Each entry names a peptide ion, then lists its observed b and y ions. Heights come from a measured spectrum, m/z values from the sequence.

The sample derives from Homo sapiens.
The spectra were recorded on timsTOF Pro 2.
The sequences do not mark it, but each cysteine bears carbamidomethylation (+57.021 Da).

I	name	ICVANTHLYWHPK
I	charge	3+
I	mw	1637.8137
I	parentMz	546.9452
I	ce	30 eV
m/z	intensidad	asignación
683.357	100	y(11) 2+
598.304	65	y(9) 2+
490.759	46	y(7) 2+
1195.601	44	y(9)
633.823	44	y(10) 2+
763.372	41	y(12) 2+
567.304	40	y(4)
980.510	37	y(7)
1081.558	33	y(8)
796.377	29	b(7)
1072.524	28	b(9)
730.367	24	y(5)
274.122	23	b(2)
659.318	22	b(6)

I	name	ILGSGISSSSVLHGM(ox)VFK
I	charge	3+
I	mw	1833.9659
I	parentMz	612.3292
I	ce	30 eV
m/z	intensidad	asignación
804.906	100	y(16) 2+
847.449	83	y(7)
227.175	70	b(2)
861.448	68	y(17) 2+
988.531	66	b(11)
604.311	65	y(11) 2+
1033.550	57	y(9)
294.181	56	y(2)
647.827	51	y(12) 2+
371.229	49	b(4)
734.365	44	y(6)
732.879	40	y(14) 2+
1294.646	33	y(12)
597.307	30	y(5)
1120.582	30	y(10)
1207.614	28	y(11)

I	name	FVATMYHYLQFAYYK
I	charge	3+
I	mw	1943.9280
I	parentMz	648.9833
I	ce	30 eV
m/z	intensidad	asignación
849.903	100	y(13) 2+
899.437	80	y(14) 2+
814.384	58	y(12) 2+
1232.610	57	y(9)
850.392	53	b(7)
932.488	50	y(7)
691.345	49	y(5)
698.340	48	y(10) 2+
1095.551	45	y(8)
616.809	40	y(9) 2+
899.919	38	b(14) 2+
819.404	4	y(6)

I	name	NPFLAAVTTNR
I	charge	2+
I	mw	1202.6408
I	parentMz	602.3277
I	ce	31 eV
m/z	intensidad	asignación
359.171	100	b(3)
491.257	76	y(4)
732.400	55	y(7)
590.326	46	y(5)
543.293	44	b(5)
661.363	40	y(6)
472.255	32	b(4)
992.552	29	y(9)
845.484	29	y(8)